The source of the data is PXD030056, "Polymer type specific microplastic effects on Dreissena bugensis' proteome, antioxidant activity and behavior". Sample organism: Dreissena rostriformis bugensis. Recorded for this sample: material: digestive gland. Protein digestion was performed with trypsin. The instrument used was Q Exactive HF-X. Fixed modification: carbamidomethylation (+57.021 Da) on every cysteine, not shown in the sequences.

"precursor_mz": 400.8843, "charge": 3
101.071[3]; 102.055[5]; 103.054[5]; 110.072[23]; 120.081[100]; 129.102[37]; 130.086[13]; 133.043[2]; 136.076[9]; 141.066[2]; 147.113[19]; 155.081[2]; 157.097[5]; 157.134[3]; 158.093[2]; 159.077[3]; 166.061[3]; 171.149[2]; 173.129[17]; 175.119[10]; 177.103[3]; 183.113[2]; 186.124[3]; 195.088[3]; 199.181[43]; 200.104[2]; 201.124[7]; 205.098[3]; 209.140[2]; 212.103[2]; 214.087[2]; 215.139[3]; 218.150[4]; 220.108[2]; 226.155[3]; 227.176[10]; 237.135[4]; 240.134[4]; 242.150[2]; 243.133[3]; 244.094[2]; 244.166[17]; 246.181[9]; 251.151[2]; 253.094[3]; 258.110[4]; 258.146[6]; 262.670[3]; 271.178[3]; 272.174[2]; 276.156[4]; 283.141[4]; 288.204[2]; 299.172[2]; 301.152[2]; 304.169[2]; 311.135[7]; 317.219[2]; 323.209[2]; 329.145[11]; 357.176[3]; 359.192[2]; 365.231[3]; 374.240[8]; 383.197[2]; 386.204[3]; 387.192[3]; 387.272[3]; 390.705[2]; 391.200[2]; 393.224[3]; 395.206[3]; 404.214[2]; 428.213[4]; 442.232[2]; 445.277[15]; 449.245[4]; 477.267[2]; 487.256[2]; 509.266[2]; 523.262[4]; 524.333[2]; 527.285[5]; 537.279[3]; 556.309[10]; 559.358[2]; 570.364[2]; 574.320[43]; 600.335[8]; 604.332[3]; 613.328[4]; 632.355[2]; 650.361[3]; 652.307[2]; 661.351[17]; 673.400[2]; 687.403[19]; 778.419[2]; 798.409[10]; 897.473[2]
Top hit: FGVVHGSIQEK (confidence 99%)
PTMs: none
Chemical formula: C54H85N15O16
Mass error: +1.0 ppm
Explained intensity: 41%
Cleavages seen: 9 of 10
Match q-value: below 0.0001
Protein: Coactosin-like protein (DPMN_149713, A0A9D4J1C8)
Position in protein: 100-110
Fragment ions:
* 101.07 = imm. Q
* 102.06 = imm. E
* 110.07 = imm. H
* 120.08 = imm. F
* 129.10 = y1-H2O
* 130.09 = y1-NH3
* 147.11 = y1
* 177.10 = a2
* 205.10 = b2
* 258.15 = y2-H2O
* 276.16 = y2
* 304.17 = b3
* 386.20 = y3-H2O
* 387.19 = y3-NH3
* 390.71 = y7-H2O 2+
* 391.20 = y7-NH3 2+
* 393.22 = int. GVVH
* 395.21 = prec-NH3 3+
* 404.21 = y3
* 449.25 = y8 2+
* 527.29 = y10 2+
* 604.33 = y5
* 661.35 = y6
* 798.41 = y7
* 897.47 = y8